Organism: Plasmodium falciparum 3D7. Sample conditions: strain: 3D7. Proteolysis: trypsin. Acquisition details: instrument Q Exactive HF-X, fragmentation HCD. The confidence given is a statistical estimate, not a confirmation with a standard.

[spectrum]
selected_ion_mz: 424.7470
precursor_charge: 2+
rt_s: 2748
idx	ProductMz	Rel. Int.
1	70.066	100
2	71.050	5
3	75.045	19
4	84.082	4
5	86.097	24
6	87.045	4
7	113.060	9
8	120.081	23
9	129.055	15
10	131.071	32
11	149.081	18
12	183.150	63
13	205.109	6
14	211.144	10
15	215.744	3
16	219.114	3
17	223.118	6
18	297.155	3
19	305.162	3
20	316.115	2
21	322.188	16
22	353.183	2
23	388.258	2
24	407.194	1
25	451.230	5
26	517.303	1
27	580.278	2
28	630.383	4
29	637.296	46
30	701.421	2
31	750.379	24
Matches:
- FAELLQK (0.90)
Modified residues: none | Backbone bonds with an ion: 3 of 6 | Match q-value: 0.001
Peak labels: immonium K-NH3 at 84.082, immonium L/I at 86.097, immonium F at 120.081, b2 at 219.114, y3 at 388.258, y5 at 630.383, y6 at 701.421